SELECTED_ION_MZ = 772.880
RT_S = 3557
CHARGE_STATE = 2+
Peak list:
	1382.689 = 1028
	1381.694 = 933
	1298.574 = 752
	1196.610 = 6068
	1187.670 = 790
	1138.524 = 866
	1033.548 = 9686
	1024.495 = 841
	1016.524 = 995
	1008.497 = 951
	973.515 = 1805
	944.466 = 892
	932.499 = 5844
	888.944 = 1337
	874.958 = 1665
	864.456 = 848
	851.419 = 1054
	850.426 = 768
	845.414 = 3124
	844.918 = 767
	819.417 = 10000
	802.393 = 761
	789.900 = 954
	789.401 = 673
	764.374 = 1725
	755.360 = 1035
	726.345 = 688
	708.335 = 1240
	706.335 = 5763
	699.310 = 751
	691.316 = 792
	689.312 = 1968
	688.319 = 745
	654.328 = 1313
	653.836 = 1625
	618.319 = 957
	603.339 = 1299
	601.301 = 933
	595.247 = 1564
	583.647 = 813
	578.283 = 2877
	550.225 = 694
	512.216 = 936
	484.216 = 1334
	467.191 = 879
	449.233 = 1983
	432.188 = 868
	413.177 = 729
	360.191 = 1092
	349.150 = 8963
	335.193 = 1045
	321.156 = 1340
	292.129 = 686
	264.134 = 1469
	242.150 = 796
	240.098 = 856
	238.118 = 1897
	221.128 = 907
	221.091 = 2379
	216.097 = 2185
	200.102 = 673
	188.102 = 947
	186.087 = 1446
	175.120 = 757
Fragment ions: [(335.19, "y3"), (449.23, "y4"), (578.28, "y5"), (706.34, "y6"), (819.42, "y7"), (932.50, "y8"), (1033.55, "y9"), (1196.61, "y10"), (1381.69, "y12"), (221.09, "b2"), (349.15, "b3"), (512.22, "b4"), (726.35, "b6"), (688.32, "y6-H2O"), (689.31, "y6-NH3"), (802.39, "y7-NH3"), (1016.52, "y9-NH3"), (653.84, "y11-H2O²⁺"), (654.33, "y11-NH3²⁺"), (595.25, "b5-H2O"), (708.34, "b6-H2O"), (321.16, "a3"), (484.22, "a4"), (764.37, "precursor-NH3²⁺"), (186.09, "GQ internal"), (242.15, "IQ internal"), (264.13, "QY-CO internal"), (292.13, "QY internal"), (1382.69, "y12 iso1")]
Top hit: YGQYTIIQENSTK
Posterior probability: 99%
Elemental formula: C68H105N17O24 | Share of listed intensity explained: 68% | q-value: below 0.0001 | Precursor neutral mass: 1543.745 Da

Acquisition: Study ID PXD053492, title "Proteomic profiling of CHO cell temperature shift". The sample analysed here came from Cricetulus griseus. Proteolysis was carried out with trypsin. Which instrument and fragmentation? Orbitrap Eclipse and HCD.